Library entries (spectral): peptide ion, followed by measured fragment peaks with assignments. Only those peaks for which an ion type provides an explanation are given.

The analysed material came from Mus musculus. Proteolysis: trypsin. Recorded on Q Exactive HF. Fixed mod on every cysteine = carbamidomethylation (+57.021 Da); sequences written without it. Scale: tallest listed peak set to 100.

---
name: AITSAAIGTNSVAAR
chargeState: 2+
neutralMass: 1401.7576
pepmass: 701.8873
mzs: [157.134, 171.113, 175.119, 185.128, 197.129, 215.139, 230.114, 242.114, 256.165, 258.146, 260.123, 268.166, 317.193, 331.162, 355.196, 402.196, 497.272, 503.294, 718.383, 757.392, 758.383, 775.406, 888.489, 959.526, 1030.565, 1117.592]
intensities: [35, 7, 30, 20, 7, 10, 7, 16, 6, 6, 9, 10, 6, 10, 8, 9, 9, 19, 10, 7, 6, 100, 48, 57, 16, 12]
label: ["a2", "internal IG", "y1", "b2", "internal IT-18", "internal IT", "internal SAA", "internal TSA-18", "internal AAI", "internal SVA", "internal TSA", "b3-18", "y3", "internal TSAA", "b4-18", "internal TNSV", "b6-18", "y5", "y7", "y8-18", "y8-17", "y8", "y9", "y10", "y11", "y12"]
Est. probability: 0.99

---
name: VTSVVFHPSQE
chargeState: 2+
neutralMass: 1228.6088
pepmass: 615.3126
mzs: [101.072, 102.055, 110.072, 120.081, 130.050, 148.061, 159.113, 171.150, 173.129, 183.113, 185.093, 187.108, 199.144, 201.124, 216.099, 235.120, 257.139, 258.109, 259.092, 270.145, 285.135, 286.177, 295.140, 313.152, 369.212, 384.203, 460.203, 579.254, 597.263, 843.402, 1029.508]
intensities: [13, 11, 76, 25, 10, 23, 32, 10, 100, 32, 10, 16, 11, 51, 11, 34, 10, 22, 21, 45, 16, 11, 15, 10, 12, 37, 80, 38, 14, 28, 9]
label: ["Imm-Q", "Imm-E", "Imm-H", "Imm-F", "y1-18", "y1", "internal SV-28", "internal VV-28", "a2", "b2-18", "internal PS", "internal SV", "internal VV", "b2", "internal SQ", "internal HP", "internal FH-28", "y2-18", "y2-17", "b3-18", "internal FH", "internal SVV", "internal PSQ-18", "internal PSQ", "b4-18", "internal VFH", "y4", "y5-18", "y5", "y7", "y9"]
Est. probability: 0.99